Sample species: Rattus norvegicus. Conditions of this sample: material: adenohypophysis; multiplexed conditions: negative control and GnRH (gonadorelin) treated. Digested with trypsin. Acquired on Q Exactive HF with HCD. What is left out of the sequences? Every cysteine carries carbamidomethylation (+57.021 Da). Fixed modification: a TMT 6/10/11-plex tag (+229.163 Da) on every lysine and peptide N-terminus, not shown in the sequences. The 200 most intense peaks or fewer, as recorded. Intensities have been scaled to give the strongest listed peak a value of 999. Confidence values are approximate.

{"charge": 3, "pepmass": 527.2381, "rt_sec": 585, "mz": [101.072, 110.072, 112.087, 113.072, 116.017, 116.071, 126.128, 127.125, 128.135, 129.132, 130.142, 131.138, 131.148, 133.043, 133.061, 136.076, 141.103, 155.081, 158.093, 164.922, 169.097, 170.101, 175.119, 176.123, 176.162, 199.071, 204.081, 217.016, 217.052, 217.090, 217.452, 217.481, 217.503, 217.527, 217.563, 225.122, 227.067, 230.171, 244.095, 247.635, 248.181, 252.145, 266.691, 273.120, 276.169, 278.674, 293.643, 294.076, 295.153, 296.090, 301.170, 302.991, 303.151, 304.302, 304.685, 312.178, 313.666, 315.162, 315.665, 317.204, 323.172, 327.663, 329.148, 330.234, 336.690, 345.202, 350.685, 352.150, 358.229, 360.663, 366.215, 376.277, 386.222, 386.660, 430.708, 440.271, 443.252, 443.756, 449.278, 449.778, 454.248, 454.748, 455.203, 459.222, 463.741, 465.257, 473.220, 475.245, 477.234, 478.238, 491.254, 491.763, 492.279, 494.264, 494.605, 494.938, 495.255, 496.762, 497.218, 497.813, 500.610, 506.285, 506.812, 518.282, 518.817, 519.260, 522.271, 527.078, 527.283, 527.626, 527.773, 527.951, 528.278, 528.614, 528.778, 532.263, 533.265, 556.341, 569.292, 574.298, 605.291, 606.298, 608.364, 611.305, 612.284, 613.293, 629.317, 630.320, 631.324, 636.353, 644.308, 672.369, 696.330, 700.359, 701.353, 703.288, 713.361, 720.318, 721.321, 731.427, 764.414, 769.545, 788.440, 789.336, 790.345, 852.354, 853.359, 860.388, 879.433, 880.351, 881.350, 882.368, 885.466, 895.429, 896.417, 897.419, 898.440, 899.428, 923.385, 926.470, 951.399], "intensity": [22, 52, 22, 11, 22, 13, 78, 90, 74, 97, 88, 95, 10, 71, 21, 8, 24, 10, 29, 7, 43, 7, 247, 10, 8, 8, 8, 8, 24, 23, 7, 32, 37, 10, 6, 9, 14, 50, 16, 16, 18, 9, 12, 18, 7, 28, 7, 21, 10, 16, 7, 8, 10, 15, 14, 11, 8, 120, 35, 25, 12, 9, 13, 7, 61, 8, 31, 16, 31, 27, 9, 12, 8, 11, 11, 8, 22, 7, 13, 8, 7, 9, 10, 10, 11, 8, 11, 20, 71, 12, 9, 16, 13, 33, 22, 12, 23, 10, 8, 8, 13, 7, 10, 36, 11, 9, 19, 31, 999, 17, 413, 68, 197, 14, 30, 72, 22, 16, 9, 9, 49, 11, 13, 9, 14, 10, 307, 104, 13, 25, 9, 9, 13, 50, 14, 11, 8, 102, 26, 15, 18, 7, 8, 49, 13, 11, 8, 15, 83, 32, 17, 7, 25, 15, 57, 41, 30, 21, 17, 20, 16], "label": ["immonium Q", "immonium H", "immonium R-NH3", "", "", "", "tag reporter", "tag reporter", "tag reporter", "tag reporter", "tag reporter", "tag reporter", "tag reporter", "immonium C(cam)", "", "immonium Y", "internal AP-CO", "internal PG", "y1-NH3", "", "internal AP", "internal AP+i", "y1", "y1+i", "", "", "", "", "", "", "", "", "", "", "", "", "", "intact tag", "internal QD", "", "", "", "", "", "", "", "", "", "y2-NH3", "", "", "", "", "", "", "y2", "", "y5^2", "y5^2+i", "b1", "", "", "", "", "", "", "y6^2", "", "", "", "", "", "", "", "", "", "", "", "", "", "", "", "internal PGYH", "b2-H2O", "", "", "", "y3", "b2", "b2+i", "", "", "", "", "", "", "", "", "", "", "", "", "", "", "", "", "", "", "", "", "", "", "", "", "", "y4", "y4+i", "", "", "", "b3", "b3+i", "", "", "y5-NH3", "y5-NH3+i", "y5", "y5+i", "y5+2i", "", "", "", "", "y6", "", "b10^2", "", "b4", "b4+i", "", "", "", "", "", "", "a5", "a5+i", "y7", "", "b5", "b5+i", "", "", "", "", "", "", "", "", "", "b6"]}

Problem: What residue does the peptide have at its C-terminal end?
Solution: The residue is arginine (R).

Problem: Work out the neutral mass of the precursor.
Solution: The neutral mass is 1578.692 Da, from (m/z − 1.00728) × 3.

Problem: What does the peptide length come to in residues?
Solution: 11 residues in total.

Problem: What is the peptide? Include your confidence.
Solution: SCQDCAPGYHR
Certainty: very strong, 99%